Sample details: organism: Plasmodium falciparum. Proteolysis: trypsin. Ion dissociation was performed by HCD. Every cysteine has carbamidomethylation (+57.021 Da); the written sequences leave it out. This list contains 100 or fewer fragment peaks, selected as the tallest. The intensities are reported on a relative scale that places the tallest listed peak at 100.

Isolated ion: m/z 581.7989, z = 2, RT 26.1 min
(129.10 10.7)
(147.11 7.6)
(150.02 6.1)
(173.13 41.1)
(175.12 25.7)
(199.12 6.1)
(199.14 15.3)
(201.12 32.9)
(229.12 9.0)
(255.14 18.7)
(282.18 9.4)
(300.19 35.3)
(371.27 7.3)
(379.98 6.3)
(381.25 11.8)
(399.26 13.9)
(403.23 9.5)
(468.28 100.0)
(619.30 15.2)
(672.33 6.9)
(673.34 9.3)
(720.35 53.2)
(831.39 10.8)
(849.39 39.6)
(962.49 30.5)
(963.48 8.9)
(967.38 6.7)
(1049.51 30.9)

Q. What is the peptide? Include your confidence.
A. ISIETSEIDR (99%)

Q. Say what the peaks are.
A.
175.12 → y1 +R
403.23 → y3 +ID
619.30 → y5 +SE
720.35 → y6 +T
849.39 → y7 +E
962.49 → y8 +I
1049.51 → y9 +S
201.12 → b2 +IS
831.39 → y7-H2O
173.13 → a2
229.12 → internal ID

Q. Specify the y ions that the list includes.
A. y1, y3, y5, y6, y7, y8 and y9.